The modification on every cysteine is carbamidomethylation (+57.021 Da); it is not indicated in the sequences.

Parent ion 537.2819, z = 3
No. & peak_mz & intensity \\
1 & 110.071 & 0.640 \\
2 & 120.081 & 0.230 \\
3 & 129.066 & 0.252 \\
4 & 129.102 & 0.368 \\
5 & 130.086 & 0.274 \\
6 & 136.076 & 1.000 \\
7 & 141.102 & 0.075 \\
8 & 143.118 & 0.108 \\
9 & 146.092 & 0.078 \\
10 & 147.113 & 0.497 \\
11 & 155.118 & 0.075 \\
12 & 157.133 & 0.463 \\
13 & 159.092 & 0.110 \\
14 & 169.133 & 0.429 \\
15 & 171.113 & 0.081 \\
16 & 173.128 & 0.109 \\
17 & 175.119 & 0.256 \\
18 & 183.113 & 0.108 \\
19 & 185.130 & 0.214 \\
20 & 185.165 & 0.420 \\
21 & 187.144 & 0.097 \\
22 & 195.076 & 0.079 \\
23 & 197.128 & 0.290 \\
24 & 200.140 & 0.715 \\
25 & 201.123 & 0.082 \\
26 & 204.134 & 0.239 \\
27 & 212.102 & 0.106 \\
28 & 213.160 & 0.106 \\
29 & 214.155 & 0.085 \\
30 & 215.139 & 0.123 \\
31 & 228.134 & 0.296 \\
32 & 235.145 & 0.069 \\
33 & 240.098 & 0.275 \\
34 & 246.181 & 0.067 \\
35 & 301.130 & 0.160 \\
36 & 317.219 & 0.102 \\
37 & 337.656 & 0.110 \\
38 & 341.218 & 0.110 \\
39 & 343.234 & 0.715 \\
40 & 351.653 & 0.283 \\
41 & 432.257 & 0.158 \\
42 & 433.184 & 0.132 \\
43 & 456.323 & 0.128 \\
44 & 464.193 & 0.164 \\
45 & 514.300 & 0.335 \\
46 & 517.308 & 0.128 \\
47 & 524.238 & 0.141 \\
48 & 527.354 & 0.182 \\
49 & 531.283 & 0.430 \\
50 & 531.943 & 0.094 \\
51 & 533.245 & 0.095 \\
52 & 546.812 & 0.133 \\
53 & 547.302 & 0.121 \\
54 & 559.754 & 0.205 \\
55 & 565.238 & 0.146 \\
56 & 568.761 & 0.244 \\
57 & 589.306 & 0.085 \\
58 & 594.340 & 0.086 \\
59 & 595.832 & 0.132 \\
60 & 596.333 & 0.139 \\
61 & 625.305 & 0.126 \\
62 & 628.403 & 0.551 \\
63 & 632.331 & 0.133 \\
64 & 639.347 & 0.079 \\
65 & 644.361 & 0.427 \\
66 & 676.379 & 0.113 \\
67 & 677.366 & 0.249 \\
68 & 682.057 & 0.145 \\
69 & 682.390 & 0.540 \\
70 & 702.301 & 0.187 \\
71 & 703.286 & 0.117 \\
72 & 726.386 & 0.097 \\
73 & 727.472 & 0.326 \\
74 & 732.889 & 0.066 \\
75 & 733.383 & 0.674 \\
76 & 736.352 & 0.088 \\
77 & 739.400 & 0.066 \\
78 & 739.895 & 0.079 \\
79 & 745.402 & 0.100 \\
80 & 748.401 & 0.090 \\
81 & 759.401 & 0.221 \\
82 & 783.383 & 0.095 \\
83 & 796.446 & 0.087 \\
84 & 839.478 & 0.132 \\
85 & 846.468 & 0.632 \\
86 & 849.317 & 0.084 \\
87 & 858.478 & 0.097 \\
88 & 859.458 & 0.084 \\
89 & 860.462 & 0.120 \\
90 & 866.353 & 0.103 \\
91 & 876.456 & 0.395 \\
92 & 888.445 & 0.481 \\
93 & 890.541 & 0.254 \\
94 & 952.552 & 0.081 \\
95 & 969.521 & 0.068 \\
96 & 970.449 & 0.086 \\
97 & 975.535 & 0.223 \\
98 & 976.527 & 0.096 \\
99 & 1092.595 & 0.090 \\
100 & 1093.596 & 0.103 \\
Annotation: 147.113 y1+, 246.181 y2+, 343.234 y3+, 456.323 y4+, 527.354 y5+, 628.403 y6+, 727.472 y7+, 890.541 y8+, 514.300 y9++, 595.832 y10++, 677.366 y11++, 129.102 y1-H2O+, 130.086 y1-NH3+, 240.098 b2-NH3+, 565.238 b4-H2O+, 702.301 b5-H2O+, 703.286 b5-NH3+, 351.653 b5-H2O++, 866.353 b6-NH3+, 433.184 b6-H2O++, 533.245 b8-H2O++, 568.761 b9-H2O++, 625.305 b10-H2O++, 531.283 p-H2O+++, 464.193 internal YYH, 110.071 immonium H, 136.076 immonium Y, 596.333 y10++ isotope
Candidate: QQYYHYVTALPVK [confident, 99%]
Modified residues: none
Mass error: -3.8 ppm
Matched intensity: 39%
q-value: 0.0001
Neutral mass: 1608.824 Da
Order not shown by the fragments: none

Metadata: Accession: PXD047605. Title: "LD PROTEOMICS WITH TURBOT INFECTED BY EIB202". This one is from Scophthalmus maximus. Recorded for this sample: material: liver lipid droplets; time: 48 hours post-injection; treatment: PBS injection (control). Protease used: trypsin. Mass spectrometer Q Exactive HF, fragmentation HCD.